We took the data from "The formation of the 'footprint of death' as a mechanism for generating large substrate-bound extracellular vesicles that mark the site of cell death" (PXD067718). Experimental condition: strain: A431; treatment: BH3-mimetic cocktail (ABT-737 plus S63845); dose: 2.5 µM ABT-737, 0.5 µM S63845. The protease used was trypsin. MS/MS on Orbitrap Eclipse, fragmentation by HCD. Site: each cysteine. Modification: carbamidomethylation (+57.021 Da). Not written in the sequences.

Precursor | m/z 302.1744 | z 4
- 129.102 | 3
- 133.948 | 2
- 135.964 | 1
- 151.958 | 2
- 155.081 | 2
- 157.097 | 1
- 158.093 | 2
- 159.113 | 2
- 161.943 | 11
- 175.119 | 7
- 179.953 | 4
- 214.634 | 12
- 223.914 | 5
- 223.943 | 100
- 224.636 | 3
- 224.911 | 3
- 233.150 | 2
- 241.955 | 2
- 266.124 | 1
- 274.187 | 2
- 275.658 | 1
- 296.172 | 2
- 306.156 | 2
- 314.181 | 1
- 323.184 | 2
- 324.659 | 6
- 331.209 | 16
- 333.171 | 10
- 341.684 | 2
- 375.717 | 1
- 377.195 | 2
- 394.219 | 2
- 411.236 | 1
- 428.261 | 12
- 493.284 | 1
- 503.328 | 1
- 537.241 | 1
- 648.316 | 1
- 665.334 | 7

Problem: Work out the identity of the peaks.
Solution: 175.12 is y1 +R | 274.19 is y2 +V | 331.21 is y3 +G | 428.26 is y4 +P | 214.63 is y4++ | 323.18 is b3 +KGH | 394.22 is b4 +A | 493.28 is b5 +V | 275.66 is b6++ +G | 665.33 is b7 +D | 333.17 is b7++ | 158.09 is y1-NH3 | 314.18 is y3-NH3 | 411.24 is y4-NH3 | 306.16 is b3-NH3 | 377.20 is b4-NH3 | 648.32 is b7-NH3 | 324.66 is b7-NH3++ | 266.12 is internal-GHA

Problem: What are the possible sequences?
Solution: KGHAVGDIPGVR
Probability: 99%

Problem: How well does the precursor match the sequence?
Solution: Computed m/z 302.1742, giving +0.7 ppm error.

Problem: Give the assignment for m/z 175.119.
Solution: The identity of the m/z 175.119 peak is y1: the last residue (R), charge 1+.

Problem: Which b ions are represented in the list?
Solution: b3, b4, b5, b6 and b7.

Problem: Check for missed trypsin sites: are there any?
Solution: It contains 1, located after K1.